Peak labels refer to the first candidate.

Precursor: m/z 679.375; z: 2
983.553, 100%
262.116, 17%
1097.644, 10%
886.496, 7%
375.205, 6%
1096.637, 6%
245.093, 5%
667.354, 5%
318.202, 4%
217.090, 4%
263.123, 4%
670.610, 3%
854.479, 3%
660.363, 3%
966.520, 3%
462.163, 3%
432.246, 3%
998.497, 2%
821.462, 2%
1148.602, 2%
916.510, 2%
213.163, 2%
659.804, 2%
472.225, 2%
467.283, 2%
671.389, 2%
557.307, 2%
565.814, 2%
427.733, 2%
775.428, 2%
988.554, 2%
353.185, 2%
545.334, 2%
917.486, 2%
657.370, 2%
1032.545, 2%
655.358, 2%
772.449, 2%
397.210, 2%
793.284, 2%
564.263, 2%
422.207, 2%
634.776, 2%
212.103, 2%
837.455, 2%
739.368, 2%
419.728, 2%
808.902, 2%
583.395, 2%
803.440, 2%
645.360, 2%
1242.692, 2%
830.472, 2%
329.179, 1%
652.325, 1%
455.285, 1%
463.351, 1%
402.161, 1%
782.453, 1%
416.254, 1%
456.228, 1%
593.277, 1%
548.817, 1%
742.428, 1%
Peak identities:
212.103,internal-PN
245.093,b_2-NH3
262.116,b_2
375.205,b_3
432.246,y_4
545.334,y_5
548.817,y_10(2+)
772.449,y_7
886.496,y_8
966.520,y_9-NH3
983.553,y_9
1096.637,y_10
Leading candidate: FNIPNINLDGLK - high
Mods: none
Molecular formula: C62H100N16O18
Calculated mass: 1356.7402 Da
Protein match: Translocation and assembly module TamB C-terminal domain-containing protein (SAMN05444388_11394, A0A1M5UCF7)
Protein positions: 199-210
Taxon: Flavobacterium johnsoniae
Neutral mass: 1356.735 Da

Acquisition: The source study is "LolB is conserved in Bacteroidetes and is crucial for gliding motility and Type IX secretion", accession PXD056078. The sample is from Flavobacterium johnsoniae. Protease used: trypsin. Note that the instrument was timsTOF Pro.